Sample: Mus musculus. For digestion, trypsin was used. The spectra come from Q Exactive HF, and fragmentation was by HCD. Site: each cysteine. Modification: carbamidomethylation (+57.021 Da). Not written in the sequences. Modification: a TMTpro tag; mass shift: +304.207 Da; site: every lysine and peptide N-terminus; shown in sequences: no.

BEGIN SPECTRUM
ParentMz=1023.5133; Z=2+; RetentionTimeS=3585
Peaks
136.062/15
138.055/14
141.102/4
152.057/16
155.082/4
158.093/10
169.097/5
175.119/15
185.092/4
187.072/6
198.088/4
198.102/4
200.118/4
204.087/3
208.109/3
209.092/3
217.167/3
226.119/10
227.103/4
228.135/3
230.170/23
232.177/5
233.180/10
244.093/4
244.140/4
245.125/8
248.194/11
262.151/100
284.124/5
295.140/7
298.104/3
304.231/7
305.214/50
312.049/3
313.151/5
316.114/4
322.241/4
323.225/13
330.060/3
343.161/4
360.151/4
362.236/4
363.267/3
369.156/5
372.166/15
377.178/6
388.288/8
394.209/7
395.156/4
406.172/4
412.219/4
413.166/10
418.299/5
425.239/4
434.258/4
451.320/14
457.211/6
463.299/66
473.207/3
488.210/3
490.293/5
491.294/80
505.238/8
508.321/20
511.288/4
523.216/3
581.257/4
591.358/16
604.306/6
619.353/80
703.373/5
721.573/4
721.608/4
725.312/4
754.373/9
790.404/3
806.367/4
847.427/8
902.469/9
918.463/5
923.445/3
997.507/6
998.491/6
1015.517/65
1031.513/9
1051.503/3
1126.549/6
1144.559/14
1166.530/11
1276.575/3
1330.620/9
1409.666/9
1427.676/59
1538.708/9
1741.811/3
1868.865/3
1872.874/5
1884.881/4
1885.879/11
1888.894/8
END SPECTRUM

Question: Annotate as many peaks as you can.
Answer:
mz,ion
262.15,y2
491.29,b1
619.35,b2
463.30,a1
1015.52,y10
1427.68,y14
305.21,whole tag
591.36,a2
175.12,y1
1144.56,y11
158.09,y1-NH3
413.17,internal PGEE
226.12,internal QP
1330.62,y13
1538.71,y15-NH3
1031.51,b6
902.47,b5
1409.67,y14-H2O
847.43,y8
245.13,y2-NH3
505.24,y4
998.49,y10-NH3
1126.55,y11-H2O
997.51,y10-H2O
377.18,y3
187.07,internal GE
604.31,y5
918.46,y9
313.15,internal PAGS
284.12,internal PGE
703.37,y6
169.10,internal PA
343.16,internal VQD
511.29,internal PAGSVV
412.22,internal PAGSV
141.10,internal PA-CO
244.14,y2-H2O
244.09,internal QD
316.11,internal GEE
360.15,y3-NH3
227.10,internal EP
155.08,internal PG
581.26,internal PGEEPA
488.21,y4-NH3
209.09,internal EP-H2O
790.40,y7
298.10,internal GEE-H2O
228.14,internal VQ

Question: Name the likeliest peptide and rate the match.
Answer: WQPGEEPAGSVVQDSR, 0.99